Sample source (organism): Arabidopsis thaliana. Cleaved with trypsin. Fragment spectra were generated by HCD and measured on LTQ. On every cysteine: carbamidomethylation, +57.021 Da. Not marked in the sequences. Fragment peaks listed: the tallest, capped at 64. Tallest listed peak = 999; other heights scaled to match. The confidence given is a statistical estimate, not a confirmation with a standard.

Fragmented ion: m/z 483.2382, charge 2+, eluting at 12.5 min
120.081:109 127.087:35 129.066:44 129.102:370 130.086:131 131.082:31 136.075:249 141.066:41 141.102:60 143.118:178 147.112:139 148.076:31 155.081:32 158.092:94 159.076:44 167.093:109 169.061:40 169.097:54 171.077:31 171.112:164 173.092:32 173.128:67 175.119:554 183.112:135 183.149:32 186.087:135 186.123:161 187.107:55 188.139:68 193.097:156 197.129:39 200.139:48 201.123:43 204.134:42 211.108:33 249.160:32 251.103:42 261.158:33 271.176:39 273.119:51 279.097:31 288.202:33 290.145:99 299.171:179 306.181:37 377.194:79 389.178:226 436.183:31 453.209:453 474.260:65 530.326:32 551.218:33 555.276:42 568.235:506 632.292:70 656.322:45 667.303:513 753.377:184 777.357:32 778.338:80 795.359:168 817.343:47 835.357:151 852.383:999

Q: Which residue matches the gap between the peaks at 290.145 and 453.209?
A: The gap equals 163.064 and corresponds to tyrosine (Y), which has a residue mass of 163.063.

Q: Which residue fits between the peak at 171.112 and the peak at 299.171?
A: The match is glutamine (Q): gap 128.059, residue mass 128.059.

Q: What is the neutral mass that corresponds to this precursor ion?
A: 964.462 Da [(m/z − 1.00728) × 2].

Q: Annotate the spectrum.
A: 175.12: y_1, 290.15: y_2, 453.21: y_3, 568.24: y_4, 667.30: y_5, 795.36: y_6, 852.38: y_7, 171.11: b_2, 299.17: b_3, 158.09: y_1-NH3, 273.12: y_2-NH3, 436.18: y_3-NH3, 777.36: y_6-H2O, 778.34: y_6-NH3, 389.18: y_6-H2O^2, 835.36: y_7-NH3, 143.12: a_2, 271.18: a_3, 186.09: int(GQ), 251.10: int(DY-CO), 279.10: int(DY), 136.08: imm(Y)

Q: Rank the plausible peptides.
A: IGQVDYDR
Assignment confidence: almost certain, 99%

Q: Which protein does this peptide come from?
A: (thale cress) hypothetical protein (AT9943_LOCUS12349, A0A7G2ETK8), residues 90 to 97 (not unique: other genes encoding it, 4).

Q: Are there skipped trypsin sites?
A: No missed cleavages.

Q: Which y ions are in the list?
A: y1, y2, y3, y4, y5, y6 and y7.

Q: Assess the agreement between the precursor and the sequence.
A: The calculated value is m/z 483.2380, and the resulting error is +0.5 ppm.